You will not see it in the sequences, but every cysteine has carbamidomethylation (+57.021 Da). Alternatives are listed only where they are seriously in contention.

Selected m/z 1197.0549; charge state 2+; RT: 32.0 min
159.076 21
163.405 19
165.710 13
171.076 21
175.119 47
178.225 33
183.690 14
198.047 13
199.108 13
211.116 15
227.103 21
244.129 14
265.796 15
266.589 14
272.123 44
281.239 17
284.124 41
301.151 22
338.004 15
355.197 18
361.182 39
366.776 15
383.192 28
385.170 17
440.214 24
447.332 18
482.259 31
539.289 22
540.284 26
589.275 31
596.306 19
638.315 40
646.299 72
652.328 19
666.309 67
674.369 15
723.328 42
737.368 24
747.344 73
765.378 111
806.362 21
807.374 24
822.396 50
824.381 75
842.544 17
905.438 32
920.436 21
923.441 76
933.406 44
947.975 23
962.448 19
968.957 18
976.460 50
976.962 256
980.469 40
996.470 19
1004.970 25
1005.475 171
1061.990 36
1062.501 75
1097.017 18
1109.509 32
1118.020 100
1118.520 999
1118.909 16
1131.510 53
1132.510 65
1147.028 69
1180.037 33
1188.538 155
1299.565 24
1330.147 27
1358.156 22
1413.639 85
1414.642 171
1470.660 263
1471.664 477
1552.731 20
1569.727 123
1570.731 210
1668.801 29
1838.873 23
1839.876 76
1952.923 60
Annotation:
mz,ion
175.119,y1
361.182,y3
589.275,y5
646.299,y6
747.344,y7
933.406,y9
1131.510,y11
1188.538,y12
1413.639,y14
1470.660,y15
1569.727,y16
1668.801,y17
1838.873,y19
976.460,y20(2+)
1004.970,y21(2+)
1118.020,y23(2+)
159.076,b2
272.123,b3
385.170,b4
824.381,b9
923.441,b10
980.469,b11
1299.565,y13-17
1109.509,y23-17(2+)
806.362,b9-18
905.438,b10-18
962.448,b11-18
244.129,a3
284.124,int GP[+15.9949]P[+15.9949]
383.192,int P[+15.9949]P[+15.9949]GV
482.259,int P[+15.9949]P[+15.9949]GVV
1132.510,y11 M+1
1570.731,y16 M+1
Top candidate: TGP[+15.9949]P[+15.9949]GP[+15.9949]P[+15.9949]GVVGPQGPTGETGPMGER
Confidence: more likely than not
Observed mass: 2392.095 Da

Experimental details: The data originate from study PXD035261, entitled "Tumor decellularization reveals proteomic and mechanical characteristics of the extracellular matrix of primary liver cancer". Sample origin: Homo sapiens. The proteins underwent trypsin digestion. Setup: Orbitrap Fusion Lumos, HCD.